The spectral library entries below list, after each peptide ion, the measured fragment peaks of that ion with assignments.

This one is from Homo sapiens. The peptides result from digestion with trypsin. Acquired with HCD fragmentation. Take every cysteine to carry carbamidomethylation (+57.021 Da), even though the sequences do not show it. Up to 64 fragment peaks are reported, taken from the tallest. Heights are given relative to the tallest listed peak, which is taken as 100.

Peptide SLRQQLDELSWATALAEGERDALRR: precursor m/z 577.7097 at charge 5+
970.496 [27%] (b8)
901.471 [16%] (y16^2)
857.951 [10%] (y15^2)
841.453 [10%] (b7)
764.911 [45%] (y14^2)
758.929 [16%]
756.410 [12%] (y14-H2O^2 M+1)
755.903 [9%] (y14-H2O^2)
729.393 [43%] (y13^2)
726.424 [8%] (b6)
720.364 [16%] (y19^3)
682.354 [7%]
678.872 [20%] (y12^2)
670.357 [10%] (y12-NH3^2)
669.863 [7%] (y12-H2O^2)
669.377 [7%]
643.352 [15%] (y11^2)
639.340 [15%] (y17^3 M+1)
639.010 [9%] (y17^3)
613.342 [22%] (b5)
601.314 [43%] (y16^3)
595.317 [7%]
586.807 [15%] (y10^2)
579.927 [100%]
573.122 [9%]
572.915 [7%]
572.303 [28%] (y15^3)
566.630 [12%]
561.915 [14%]
559.922 [35%]
523.897 [17%]
510.277 [51%] (y14^3)
486.770 [8%] (y8^2)
486.598 [28%] (y13^3)
485.750 [10%] (b8^2)
452.916 [9%] (y12^3)
421.231 [9%] (b7^2)
373.079 [19%]
357.068 [10%]
355.069 [74%]
349.718 [9%]
299.061 [19%]
274.118 [15%] (int SW)
258.175 [7%] (y4^2)
251.658 [8%]
246.123 [18%] (int SW-CO)
245.076 [17%] (int DE)
239.094 [21%]
229.117 [8%] (int LD)
215.139 [10%]
201.123 [16%] (b2)
185.164 [11%]
177.112 [10%]
175.119 [19%] (y1)
173.128 [19%] (a2)
167.055 [8%]
159.091 [35%] (W immonium)
137.116 [14%]
136.075 [14%]
133.086 [20%]
130.065 [9%]
120.081 [26%]
102.055 [13%] (E immonium)
101.071 [10%] (Q immonium)
Confidence: 99%